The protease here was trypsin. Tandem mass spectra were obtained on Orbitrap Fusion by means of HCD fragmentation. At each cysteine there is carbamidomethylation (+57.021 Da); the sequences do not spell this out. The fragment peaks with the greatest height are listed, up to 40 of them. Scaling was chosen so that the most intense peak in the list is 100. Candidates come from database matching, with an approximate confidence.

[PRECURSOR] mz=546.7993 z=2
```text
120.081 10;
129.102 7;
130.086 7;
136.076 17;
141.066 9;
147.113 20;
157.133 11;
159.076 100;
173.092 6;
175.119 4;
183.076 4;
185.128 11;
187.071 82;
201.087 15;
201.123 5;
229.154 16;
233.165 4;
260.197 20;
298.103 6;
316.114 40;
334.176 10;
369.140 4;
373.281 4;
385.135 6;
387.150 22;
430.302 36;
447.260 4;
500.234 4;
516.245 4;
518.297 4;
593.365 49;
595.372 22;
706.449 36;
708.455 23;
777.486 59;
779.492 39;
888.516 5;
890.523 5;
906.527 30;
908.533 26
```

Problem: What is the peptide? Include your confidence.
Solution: DAEALYGLLK
Confidence: 0.99

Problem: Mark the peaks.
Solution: {"y1-H2O+": 129.102, "y1-NH3+": 130.086, "Imm-Y": 136.076, "y1+": 147.113, "int(AL-CO)": 157.133, "a2+": 159.076, "int(AE-CO)": 173.092, "int(AE-H2O)": 183.076, "int(AL)": 185.128, "b2+": 187.071, "int(AE)": 201.087, "y2+": 260.197, "b3-H2O+": 298.103, "b3+": 316.114, "int(LYG)": 334.176, "b4-H2O+": 369.140, "y3+": 373.281, "b4+": 387.150, "y4+": 430.302, "int(LYGL)": 447.260, "b5+": 500.234, "y5+": 593.365, "y6+": 706.449, "y7+": 777.486, "y8-H2O+": 888.516, "y8+": 906.527}

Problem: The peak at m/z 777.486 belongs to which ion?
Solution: m/z: 777.486 | Ion: y7+ | Description: the last 7 residues (ALYGLLK), charge 1+

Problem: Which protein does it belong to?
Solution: Signal recognition particle receptor FtsY (ftsY, P10121), residues 263 to 272.

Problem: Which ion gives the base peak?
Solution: The peak at m/z 159.076 belongs to a2+, i.e. the first 2 residues (DA), charge 1+, minus CO.

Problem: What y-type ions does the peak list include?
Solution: y1, y2, y3, y4, y5, y6, y7 and y8.